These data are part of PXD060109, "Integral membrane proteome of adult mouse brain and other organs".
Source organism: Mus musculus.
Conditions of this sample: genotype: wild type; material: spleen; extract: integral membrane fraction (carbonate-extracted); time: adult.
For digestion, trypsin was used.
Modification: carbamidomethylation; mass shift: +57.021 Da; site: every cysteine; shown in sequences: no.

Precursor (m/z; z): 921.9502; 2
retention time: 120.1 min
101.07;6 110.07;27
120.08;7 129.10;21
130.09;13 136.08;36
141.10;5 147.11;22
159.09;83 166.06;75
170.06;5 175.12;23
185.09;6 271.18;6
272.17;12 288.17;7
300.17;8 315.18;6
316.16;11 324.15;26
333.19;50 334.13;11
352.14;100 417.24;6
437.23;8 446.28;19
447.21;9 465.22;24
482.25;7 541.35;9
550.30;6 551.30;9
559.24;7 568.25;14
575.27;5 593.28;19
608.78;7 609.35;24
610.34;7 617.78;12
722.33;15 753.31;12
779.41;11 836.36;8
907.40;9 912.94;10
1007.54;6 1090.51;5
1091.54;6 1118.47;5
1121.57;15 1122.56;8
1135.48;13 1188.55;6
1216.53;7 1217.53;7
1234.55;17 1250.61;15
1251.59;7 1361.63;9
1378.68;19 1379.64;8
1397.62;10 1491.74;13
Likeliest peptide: (fo)-HWLQENANNVYLWK, probability 75%
Neutral mass: 1841.886 Da
Peak annotations: {"imm Q": 101.07, "imm H": 110.07, "y1-H2O": 129.10, "y1-NH3": 130.09, "imm Y": 136.08, "y1": 147.11, "imm W": 159.09, "b1": 166.06, "internal-WL-CO": 272.17, "internal-WL": 300.17, "y2-H2O": 315.18, "y2-NH3": 316.16, "a2": 324.15, "y2": 333.19, "b2-H2O": 334.13, "b2": 352.14, "a3": 437.23, "y3": 446.28, "b3-H2O": 447.21, "b3": 465.22, "b9-H2O++": 559.24, "b9++": 568.25, "b4-H2O": 575.27, "b4": 593.28, "b10-H2O++": 608.78, "y4": 609.35, "b10++": 617.78, "b5": 722.33, "b6": 836.36, "b7": 907.40, "p-H2O++": 912.94, "y8": 1007.54, "b9-NH3": 1118.47, "y9": 1121.57, "b9": 1135.48, "b10-H2O": 1216.53, "b10-NH3": 1217.53, "b10": 1234.55, "y10": 1250.61, "y11-NH3": 1361.63, "y11": 1378.68, "b11": 1397.62, "y12": 1491.74}